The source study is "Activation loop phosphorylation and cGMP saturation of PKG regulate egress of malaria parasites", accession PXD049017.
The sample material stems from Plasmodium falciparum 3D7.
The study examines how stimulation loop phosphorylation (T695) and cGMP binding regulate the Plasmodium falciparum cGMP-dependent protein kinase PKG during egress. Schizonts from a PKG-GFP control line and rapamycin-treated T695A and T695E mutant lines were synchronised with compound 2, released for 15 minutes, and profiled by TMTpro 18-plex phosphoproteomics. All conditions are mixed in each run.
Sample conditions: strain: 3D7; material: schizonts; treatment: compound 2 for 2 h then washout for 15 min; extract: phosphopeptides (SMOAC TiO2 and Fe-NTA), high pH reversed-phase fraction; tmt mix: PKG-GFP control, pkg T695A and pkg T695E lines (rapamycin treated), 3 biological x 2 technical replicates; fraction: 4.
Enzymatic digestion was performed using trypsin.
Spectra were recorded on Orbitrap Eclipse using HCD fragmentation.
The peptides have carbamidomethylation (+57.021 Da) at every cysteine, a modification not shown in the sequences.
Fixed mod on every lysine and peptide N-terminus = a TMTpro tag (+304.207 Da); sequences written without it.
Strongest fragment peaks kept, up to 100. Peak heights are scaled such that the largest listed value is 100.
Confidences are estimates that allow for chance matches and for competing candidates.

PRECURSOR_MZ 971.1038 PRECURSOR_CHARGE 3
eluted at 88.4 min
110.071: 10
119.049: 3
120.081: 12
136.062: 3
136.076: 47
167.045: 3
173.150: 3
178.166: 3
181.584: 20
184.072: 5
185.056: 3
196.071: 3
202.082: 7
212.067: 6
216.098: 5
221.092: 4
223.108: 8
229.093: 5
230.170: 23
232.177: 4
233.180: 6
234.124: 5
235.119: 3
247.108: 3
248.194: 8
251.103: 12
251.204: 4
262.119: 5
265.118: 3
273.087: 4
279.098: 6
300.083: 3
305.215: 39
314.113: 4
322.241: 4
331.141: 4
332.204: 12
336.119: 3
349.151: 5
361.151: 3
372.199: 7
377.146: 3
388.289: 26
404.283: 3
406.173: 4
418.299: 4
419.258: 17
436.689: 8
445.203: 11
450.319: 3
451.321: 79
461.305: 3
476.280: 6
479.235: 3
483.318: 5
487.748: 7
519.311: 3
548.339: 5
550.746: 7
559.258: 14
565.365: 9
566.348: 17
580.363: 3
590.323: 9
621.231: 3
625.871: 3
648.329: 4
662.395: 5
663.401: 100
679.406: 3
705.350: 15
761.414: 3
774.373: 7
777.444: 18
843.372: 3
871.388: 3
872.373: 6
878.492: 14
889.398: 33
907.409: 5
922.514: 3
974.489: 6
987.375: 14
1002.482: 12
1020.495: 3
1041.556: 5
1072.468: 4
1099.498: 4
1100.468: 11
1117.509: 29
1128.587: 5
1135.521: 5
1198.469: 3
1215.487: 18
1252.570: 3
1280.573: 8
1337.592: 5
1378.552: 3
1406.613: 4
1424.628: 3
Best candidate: NGNDS(ph)DIDYGSNFSYTNPDK [99%]
Theoretical neutral mass: 2910.2842 Da; From protein: Oocyst rupture protein 1, putative (PF3D7_1146600, Q8IHQ2); Location: 133-152; Taxon: Plasmodium falciparum; Precursor neutral mass: 2910.290 Da; Residues the ladder does not order: S5-D6, G10-F13
Peaks accounted for:
- 120.081: imm(F)
- 136.076: imm(Y)
- 184.072: int(SN-H2O)
- 202.082: int(SN)
- 216.098: int(TN)
- 221.092: int(YG)
- 223.108: int(SY-CO)
- 234.124: int(NF-CO)
- 247.108: int(YT-H2O)
- 251.103: int(SY)
- 262.119: int(NF)
- 265.118: int(YT)
- 279.098: int(DY)
- 305.215: tag ion
- 331.141: int(SNF-H2O)
- 332.204: y3²⁺
- 336.119: int(DYG)
- 349.151: int(SNF)
- 406.173: int(GSNF)
- 419.258: b1
- 451.321: y1
- 476.280: b2
- 548.339: y2-H2O
- 566.348: y2
- 590.323: b3
- 663.401: y3
- 705.350: b4
- 774.373: b5-H3PO4
- 777.444: y4
- 878.492: y5
- 889.398: b6-H3PO4
- 987.375: b6
- 1002.482: b7-H3PO4
- 1041.556: y6
- 1072.468: a7
- 1100.468: b7
- 1117.509: b8-H3PO4
- 1128.587: y7
- 1198.469: b8-NH3
- 1215.487: b8
- 1280.573: b9-H3PO4
- 1337.592: b10-H3PO4
- 1378.552: b9
- 1424.628: b11-H3PO4